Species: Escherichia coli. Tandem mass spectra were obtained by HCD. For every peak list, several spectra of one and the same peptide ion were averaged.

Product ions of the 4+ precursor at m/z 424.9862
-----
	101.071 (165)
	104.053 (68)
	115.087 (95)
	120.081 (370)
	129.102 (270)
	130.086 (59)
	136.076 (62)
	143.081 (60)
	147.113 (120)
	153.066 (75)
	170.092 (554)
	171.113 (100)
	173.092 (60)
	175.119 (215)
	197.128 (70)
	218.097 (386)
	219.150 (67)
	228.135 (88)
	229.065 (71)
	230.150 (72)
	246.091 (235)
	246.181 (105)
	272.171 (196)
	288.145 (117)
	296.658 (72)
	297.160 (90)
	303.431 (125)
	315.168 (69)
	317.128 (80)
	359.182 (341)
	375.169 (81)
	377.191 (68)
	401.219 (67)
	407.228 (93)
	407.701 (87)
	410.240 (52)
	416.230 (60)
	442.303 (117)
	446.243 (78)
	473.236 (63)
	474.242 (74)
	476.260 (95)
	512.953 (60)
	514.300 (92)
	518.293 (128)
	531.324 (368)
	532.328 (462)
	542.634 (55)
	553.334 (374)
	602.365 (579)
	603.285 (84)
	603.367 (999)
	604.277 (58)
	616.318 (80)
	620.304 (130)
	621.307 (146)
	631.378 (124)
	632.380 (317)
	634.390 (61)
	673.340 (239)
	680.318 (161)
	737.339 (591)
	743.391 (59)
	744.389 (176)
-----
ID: AAENELKKAEVIEPR - 90%
Calculated mass: 1695.9155 Da
Matched intensity: 8%
Interpreted peaks:
m/z 175.119: y1
m/z 272.171: y2
m/z 115.087: a2
m/z 407.228: y7^2
m/z 514.300: y4
m/z 401.219: y3
m/z 143.081: b2
m/z 542.634: y14^3